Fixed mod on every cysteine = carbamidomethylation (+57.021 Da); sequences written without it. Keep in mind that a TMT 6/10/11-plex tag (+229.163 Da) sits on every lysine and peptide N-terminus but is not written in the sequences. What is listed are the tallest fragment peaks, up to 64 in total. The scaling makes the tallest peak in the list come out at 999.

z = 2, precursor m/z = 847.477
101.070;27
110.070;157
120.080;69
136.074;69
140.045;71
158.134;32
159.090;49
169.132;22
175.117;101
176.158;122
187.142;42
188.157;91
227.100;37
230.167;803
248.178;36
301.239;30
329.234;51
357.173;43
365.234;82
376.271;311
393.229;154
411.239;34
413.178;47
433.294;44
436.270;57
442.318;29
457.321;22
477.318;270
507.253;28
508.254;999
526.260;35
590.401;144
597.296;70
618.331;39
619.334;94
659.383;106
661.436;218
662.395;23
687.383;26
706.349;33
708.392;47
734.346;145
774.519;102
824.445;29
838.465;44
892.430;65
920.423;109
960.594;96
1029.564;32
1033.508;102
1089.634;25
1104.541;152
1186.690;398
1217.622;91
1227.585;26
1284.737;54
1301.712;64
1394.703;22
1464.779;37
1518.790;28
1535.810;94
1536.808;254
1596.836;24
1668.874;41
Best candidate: YDPEWLAITK
ID confidence: 0.99
Calculated mass: 1692.9493 Da
Protein match: Lariat debranching enzyme C-terminal domain-containing protein (NEMVEDRAFT_v1g12306, A7SUW5)
Residues: 274-283
Protein's organism: Nematostella vectensis
Assignments: 136.074 is Imm-Y, 159.090 is Imm-W, 227.100 is internal PE, 230.167 is cleaved tag, 365.234 is a1, 376.271 is y1, 393.229 is b1, 413.178 is internal PEW, 477.318 is y2, 508.254 is b2, 526.260 is internal PEWL, 590.401 is y3, 597.296 is internal PEWLA, 661.436 is y4, 706.349 is a4, 734.346 is b4, 774.519 is y5, 838.465 is precursor-H2O++, 892.430 is a5, 920.423 is b5, 960.594 is y6, 1033.508 is b6, 1089.634 is y7, 1104.541 is b7, 1186.690 is y8, 1217.622 is b8, 1301.712 is y9

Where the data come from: In terms of species, the sample is from Nematostella vectensis. Sample details: material: decellularized mesoglea (extracellular matrix). Digest: trypsin. Instrument of acquisition: Q Exactive.